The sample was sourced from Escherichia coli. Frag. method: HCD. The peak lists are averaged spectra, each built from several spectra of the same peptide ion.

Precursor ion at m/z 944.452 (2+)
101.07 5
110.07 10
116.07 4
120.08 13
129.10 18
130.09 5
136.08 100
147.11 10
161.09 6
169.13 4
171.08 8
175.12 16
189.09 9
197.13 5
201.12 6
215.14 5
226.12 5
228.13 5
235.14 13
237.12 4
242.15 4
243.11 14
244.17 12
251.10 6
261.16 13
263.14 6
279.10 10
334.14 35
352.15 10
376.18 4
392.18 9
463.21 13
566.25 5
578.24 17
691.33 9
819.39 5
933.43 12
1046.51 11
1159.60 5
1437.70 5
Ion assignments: 101.07: Imm-Q; 129.10: y1-H2O; 130.09: y1-NH3; 136.08: Imm-Y; 147.11: y1; 161.09: a2; 171.08: b2-H2O; 189.09: b2; 228.13: internal IN; 235.14: internal YV-CO; 242.15: internal QI; 243.11: internal NQ; 251.10: internal DY-CO; 261.16: y2; 263.14: internal YV; 279.10: internal DY; 334.14: b3-H2O; 352.15: b3; 376.18: y3; 392.18: internal DYI; 463.21: y4; 566.25: b5; 578.24: y5; 691.33: y6; 819.39: y7; 933.43: y8; 1046.51: y9; 1159.60: y10; 1437.70: y12
Top hit: STYVDYIINQIDSDNK, probability 0.99
Modifications: none
Calculated monoisotopic mass: 1886.8898 Da
Matched intensity: 81%
From protein: Outer membrane porin F (ompF, P02931)
Taxon: Escherichia coli
Order not shown by the fragments: S1-T2